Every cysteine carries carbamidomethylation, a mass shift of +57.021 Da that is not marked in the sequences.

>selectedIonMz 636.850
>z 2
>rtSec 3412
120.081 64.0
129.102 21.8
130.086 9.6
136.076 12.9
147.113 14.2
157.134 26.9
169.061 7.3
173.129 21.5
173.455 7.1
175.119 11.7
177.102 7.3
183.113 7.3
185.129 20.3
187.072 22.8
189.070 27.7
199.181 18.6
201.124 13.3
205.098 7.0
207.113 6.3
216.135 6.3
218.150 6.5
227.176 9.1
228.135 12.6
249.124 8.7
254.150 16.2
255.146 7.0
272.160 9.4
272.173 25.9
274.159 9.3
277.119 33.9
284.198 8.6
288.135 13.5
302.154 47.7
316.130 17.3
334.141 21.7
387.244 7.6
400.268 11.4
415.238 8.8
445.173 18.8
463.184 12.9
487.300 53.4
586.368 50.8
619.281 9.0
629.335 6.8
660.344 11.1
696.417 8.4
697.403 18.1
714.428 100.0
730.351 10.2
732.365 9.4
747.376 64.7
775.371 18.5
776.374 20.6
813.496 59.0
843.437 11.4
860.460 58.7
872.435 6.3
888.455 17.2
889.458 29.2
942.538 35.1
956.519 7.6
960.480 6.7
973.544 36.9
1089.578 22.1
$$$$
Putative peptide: ALSILNENRDK
ID confidence: 90%
Modified residues: none
Bonds covered: 5 of 10
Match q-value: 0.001
Source protein: ATP-dependent zinc metalloprotease FtsH (hflB, D5RDE4)
Precursor neutral mass: 1271.685 Da
Order not fixed by the main ion series: A1-L2, N6-D10
Fragment annotation: 157.13 a2, 129.10 y1-H2O, 185.13 b2, 775.37 y6, 888.46 y7, 254.15 b3-H2O, 147.11 y1, 130.09 y1-NH3, 272.16 b3
Likely also present: MGILLSNNREK [z=2] - 189.07 b2, 302.15 b3, 415.24 b4, 660.34 y5, 747.38 y6, 843.44 b8, 860.46 y7, 973.54 y8

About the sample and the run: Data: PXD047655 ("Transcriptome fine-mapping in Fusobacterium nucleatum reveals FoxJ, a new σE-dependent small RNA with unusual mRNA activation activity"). The sample is from Fusobacterium nucleatum subsp. nucleatum ATCC 23726. Conditions of this sample: strain: ATCC 23726; material: cells; genome: NZ_CP028109.1. Peptides were produced with trypsin as the protease. Setup: Orbitrap Fusion, HCD.